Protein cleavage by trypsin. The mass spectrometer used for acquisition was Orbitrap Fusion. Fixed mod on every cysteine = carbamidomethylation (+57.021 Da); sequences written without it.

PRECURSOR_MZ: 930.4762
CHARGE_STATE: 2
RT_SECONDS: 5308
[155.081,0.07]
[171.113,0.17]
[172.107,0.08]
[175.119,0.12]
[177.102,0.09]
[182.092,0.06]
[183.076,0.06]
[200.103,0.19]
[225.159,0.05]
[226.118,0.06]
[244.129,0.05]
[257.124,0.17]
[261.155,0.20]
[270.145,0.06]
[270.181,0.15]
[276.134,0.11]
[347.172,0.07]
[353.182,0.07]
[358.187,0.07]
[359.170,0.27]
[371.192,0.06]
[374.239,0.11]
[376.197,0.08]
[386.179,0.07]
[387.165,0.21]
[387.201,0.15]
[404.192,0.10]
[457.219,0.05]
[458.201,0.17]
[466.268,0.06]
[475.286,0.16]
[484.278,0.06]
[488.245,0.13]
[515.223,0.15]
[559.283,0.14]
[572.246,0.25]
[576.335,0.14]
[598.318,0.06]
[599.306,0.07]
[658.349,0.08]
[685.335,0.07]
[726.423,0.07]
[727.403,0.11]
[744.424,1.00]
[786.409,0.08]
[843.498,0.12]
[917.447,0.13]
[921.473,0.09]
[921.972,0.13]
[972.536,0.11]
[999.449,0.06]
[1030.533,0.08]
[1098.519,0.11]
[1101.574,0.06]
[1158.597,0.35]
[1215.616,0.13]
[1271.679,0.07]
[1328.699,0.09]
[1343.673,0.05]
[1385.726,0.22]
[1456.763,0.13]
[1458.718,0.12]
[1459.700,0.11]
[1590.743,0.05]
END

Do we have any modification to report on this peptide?
No modification to report.

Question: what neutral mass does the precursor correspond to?
Result 1858.938 Da; calc: (m/z − 1.00728) × 2.

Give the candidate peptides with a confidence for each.
QAGFAGGLGEEVPATTLNK
Chance of being right: 0.99

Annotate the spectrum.
mz,ion
261.155,y2
374.239,y3
475.286,y4
576.335,y5
744.424,y7
843.498,y8
972.536,y9
1101.574,y10
1158.597,y11
1271.679,y12
1328.699,y13
1385.726,y14
1456.763,y15
200.103,b2
257.124,b3
404.192,b4
244.129,y2-NH3
727.403,y7-NH3
182.092,b2-H2O
183.076,b2-NH3
386.179,b4-H2O
387.165,b4-NH3
457.219,b5-H2O
458.201,b5-NH3
515.223,b6-NH3
572.246,b7-NH3
685.335,b8-NH3
999.449,b11-H2O
1098.519,b12-H2O
172.107,a2
376.197,a4
921.473,parent-H2O++
921.972,parent-NH3++
171.113,internal GL
270.145,internal PAT
276.134,internal AGF
347.172,internal AGFA
371.192,internal PATT
484.278,internal PATTL
598.318,internal PATTLN

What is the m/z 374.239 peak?
For m/z 374.239, the assignment is y3: the last 3 residues (LNK), charge 1+.

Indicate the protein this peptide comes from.
Acetyl-CoA C-acetyltransferase (SPO3408, Q5LN04, Ruegeria pomeroyi), residues 66 to 84.